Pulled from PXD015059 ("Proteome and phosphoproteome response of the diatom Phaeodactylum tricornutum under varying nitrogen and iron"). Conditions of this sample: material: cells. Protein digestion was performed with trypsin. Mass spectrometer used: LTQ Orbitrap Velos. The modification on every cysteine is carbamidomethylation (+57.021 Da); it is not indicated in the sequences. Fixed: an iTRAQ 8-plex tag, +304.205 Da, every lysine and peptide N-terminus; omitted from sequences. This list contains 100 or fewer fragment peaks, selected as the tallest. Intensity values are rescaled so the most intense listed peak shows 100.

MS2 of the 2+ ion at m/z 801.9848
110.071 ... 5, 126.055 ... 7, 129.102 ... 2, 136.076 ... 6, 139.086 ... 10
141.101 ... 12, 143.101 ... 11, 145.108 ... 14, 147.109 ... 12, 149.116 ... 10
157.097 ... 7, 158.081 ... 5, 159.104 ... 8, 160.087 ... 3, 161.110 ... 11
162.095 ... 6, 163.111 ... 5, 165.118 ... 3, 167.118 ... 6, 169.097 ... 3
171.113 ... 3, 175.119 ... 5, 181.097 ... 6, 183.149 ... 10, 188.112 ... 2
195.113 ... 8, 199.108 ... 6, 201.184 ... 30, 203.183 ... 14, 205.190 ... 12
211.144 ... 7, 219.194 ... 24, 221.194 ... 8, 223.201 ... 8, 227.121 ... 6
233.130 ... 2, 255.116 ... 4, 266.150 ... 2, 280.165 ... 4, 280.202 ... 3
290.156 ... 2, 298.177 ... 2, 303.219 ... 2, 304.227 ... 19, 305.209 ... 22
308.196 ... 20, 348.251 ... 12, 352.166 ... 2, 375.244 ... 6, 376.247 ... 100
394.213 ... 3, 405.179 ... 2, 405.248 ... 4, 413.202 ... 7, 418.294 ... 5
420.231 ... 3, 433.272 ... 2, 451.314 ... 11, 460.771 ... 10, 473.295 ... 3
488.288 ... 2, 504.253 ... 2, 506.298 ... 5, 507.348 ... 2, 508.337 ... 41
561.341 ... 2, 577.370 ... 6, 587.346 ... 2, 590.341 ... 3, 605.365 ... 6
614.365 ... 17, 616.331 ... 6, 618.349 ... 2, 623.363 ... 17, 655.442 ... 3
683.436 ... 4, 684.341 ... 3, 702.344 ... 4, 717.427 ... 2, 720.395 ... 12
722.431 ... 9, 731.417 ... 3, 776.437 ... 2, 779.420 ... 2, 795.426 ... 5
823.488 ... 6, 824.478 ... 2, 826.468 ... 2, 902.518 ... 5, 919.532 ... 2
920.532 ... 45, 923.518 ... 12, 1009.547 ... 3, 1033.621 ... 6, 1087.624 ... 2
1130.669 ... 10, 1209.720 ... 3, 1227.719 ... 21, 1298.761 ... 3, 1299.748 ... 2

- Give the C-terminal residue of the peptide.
  It is lysine (K).

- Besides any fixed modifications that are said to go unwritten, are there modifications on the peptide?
  No reportable modification.

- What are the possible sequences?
  APPLPTVDGK
Confidence in the match: confident
Alternatives: none in contention

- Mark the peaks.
  280.165,PTV-H2O internal
298.177,PTV internal
305.209,whole tag
308.196,PPL internal
348.251,a1
376.247,b1
405.248,PPLP internal
413.202,PTVD internal
451.314,y1
460.771,y6++
473.295,b2
506.298,PPLPT internal
508.337,y2
605.365,PPLPTV internal
614.365,y9++
623.363,y3
655.442,a4
683.436,b4
722.431,y4
823.488,y5
902.518,y6-H2O
920.532,y6
1033.621,y7
1130.669,y8
1209.720,y9-H2O
1227.719,y9

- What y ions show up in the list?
  y1, y2, y3, y4, y5, y6, y7, y8 and y9.

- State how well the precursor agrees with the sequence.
  Theory gives m/z 801.9874; the error is then -3.2 ppm.